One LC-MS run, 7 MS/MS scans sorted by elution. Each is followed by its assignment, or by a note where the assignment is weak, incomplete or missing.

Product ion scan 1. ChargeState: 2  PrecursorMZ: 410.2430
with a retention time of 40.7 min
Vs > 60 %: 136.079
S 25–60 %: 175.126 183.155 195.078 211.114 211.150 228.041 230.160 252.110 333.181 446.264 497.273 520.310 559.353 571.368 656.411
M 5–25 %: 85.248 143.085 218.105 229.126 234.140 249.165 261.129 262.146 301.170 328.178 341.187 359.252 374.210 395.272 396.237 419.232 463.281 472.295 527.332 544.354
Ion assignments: 136.079 = a1, 261.129 = b2, 262.146 = y2, 333.181 = y3, 374.210 = b3, 395.272 = internal-PLIA, 446.264 = y4, 559.353 = y5, 656.411 = y6
Top hit: YPLIADK
Chance of being right: 99%
PTMs: none
Cleavages seen: 5 of 6
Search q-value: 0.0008
Measured neutral mass: 818.471 Da

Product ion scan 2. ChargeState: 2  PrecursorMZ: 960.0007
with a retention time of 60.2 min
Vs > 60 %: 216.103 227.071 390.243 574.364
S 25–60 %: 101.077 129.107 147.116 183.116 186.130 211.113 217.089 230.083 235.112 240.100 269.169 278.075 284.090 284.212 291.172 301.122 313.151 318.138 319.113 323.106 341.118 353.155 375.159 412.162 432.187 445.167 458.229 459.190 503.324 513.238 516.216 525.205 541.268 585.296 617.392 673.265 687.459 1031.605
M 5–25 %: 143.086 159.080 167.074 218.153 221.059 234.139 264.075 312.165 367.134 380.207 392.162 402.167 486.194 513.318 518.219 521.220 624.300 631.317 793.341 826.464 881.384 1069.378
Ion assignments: 129.107 = y1-18, 147.116 = y1, 183.116 = b2-18, 186.130 = y2-18, 291.172 = y3, 312.165 = b3-17, 390.243 = y4, 503.324 = y5, 574.364 = y6, 687.459 = y7, 1031.605 = y10
Top hit: LSQDNAGTTDTQIALVSGK
Chance of being right: 90%
PTMs: none
Cleavages seen: 7 of 18
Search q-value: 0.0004
Measured neutral mass: 1917.987 Da

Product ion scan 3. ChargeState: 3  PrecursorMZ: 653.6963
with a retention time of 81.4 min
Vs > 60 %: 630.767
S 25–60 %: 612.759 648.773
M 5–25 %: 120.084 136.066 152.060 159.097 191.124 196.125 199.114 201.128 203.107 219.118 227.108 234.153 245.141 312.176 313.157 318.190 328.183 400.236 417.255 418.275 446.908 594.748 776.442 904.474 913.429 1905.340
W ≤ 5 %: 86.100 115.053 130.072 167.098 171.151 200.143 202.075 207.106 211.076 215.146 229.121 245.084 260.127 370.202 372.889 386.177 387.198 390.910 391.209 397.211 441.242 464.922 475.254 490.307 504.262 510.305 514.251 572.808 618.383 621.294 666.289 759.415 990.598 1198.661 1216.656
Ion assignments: 86.100 = immonium L/I, 120.084 = immonium F, 191.124 = a2, 201.128 = y4-17^2, 219.118 = b2, 234.153 = y2, 318.190 = b3, 417.255 = b4, 418.275 = y4, 904.474 = y8, 1198.661 = y11-17
Top hit: AFVVTPEPTLEQQTAISK
Chance of being right: 90%
PTMs: none
Cleavages seen: 6 of 17
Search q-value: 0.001
Measured neutral mass: 1958.067 Da

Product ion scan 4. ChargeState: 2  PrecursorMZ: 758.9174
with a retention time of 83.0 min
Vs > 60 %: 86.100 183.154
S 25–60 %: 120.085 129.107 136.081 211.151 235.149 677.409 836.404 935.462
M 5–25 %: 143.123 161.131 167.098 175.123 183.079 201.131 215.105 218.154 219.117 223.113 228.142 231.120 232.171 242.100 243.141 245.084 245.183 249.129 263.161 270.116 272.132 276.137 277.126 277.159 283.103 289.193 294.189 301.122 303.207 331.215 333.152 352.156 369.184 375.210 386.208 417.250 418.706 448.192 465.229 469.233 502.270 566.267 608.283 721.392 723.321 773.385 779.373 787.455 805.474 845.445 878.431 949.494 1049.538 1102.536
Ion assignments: 143.123 = a2, 277.159 = y2-17, 294.189 = y2, 845.445 = y7
Top hit: AVPLYQTTSYVFK
Chance of being right: 60%
Measured neutral mass: 1515.820 Da

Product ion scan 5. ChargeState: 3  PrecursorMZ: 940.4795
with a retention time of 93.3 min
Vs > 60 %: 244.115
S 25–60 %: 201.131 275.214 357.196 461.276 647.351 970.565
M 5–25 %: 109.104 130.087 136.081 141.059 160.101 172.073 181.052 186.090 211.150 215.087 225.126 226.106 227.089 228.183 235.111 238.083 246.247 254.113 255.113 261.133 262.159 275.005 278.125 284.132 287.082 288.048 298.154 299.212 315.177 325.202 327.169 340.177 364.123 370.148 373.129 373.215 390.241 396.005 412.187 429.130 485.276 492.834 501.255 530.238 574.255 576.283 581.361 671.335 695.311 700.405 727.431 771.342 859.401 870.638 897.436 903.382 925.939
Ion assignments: 130.087 = y1-17, 226.106 = b2-18, 244.115 = b2, 275.214 = y2, 315.177 = y6-18^2, 357.196 = b3, 373.215 = y3-17, 390.241 = y3, 461.276 = y4, 576.283 = y5, 647.351 = y6, 897.436 = b8-18, 970.565 = y9
Top hit: GWISDINETQNTNVNYPIIADADKK
Chance of being right: 90%
PTMs: none
Cleavages seen: 8 of 24
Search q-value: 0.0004
Measured neutral mass: 2818.417 Da

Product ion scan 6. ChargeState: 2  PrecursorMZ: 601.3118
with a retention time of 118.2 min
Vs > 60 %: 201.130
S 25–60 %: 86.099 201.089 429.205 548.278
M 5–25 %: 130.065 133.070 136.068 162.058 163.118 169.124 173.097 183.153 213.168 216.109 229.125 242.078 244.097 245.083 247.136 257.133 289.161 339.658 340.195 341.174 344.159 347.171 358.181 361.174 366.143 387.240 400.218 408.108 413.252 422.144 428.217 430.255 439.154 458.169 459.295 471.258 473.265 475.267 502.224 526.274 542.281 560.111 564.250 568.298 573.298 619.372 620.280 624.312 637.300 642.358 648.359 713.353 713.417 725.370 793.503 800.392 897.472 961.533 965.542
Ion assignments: 86.099 = immonium L/I, 201.130 = a2, 229.125 = b2, 247.136 = y2, 344.159 = y3-17, 361.174 = y3, 413.252 = internal-AELV, 428.217 = internal-AENI, 429.205 = b4, 542.281 = b5
Top hit: DIAELVAENID
Chance of being right: 99%
PTMs: none
Cleavages seen: 5 of 10
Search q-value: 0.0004
Measured neutral mass: 1200.609 Da

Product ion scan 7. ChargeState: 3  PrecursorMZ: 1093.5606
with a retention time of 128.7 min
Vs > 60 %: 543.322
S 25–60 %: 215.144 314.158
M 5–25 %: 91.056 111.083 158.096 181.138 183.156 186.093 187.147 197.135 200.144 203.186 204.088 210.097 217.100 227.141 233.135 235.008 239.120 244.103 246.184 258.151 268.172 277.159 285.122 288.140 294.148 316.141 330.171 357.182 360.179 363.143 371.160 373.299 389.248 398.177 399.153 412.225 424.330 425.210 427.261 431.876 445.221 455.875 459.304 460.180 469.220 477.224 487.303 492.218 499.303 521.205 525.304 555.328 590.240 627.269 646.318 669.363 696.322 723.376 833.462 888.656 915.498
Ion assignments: 158.096 = a2, 186.093 = b2, 258.151 = y2-18, 268.172 = internal-IPG, 314.158 = b3, 330.171 = internal-TLD, 357.182 = internal-LDQ, 371.160 = b4, 389.248 = y3, 460.180 = internal-QSDE, 487.303 = internal-PLLY, 525.304 = y5-18, 543.322 = y5, 696.322 = b7-18
Top hit: NAQGETLDQSDEPLLYLHGWQNIIPGLEK
Chance of being right: 60%
Measured neutral mass: 3277.660 Da

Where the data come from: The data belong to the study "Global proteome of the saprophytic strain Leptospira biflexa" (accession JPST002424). Leptospira biflexa cell proteins separated by SDS-PAGE; lanes cut into sections, in-gel digested, analysed by LC-MS/MS on a Q Exactive. Sample details: organism: Leptospira biflexa; strain: serovar Patoc strain Patoc 1 (Paris); fraction: gel section 9. The protease used was trypsin. Instrument used: Q Exactive.